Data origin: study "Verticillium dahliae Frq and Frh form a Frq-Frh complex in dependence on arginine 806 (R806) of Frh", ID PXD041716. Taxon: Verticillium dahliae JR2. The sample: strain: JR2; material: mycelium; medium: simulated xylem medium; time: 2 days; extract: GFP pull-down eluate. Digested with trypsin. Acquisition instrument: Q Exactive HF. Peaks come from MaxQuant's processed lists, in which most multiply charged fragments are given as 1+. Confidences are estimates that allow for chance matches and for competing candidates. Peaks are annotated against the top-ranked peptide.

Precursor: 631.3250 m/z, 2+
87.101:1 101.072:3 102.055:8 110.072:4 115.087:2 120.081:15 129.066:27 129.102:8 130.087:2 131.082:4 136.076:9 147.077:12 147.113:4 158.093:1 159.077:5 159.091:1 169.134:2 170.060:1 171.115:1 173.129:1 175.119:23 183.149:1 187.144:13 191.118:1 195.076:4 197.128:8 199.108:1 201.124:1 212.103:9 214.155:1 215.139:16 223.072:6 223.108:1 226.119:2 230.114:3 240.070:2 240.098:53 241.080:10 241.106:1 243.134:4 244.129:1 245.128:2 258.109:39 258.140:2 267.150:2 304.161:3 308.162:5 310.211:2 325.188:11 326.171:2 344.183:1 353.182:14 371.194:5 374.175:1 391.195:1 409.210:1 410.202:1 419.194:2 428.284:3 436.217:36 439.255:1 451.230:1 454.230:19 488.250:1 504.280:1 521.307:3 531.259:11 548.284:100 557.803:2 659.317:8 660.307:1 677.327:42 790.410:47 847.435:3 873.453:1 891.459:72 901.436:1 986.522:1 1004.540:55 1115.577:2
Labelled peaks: 175.119 is y1, 304.161 is y2, 451.230 is y3, 548.284 is y4, 677.327 is y5, 790.410 is y6, 891.459 is y7, 1004.540 is y8, 258.109 is b2, 371.194 is b3, 158.093 is y1-NH3, 531.259 is y4-NH3, 659.317 is y5-H2O, 873.453 is y7-H2O, 1115.577 is y9-NH3, 557.803 is y9-H2O++, 240.098 is b2-H2O, 241.080 is b2-NH3, 353.182 is b3-H2O, 454.230 is b4-H2O, 102.055 is a1, 230.114 is a2, 187.144 is int LT-CO, 197.128 is int LT-H2O, 215.139 is int LT, 243.134 is int LE, 245.128 is int PF, 326.171 is int TLE-H2O, 344.183 is int TLE, 101.072 is Q immonium, 120.081 is F immonium
Leading candidate: EQLTLEPFER (confidence 99%)
Modifications: none
Mass error: +0.3 ppm
Organism: Verticillium dahliae
Stretches of unproven order: E1-Q2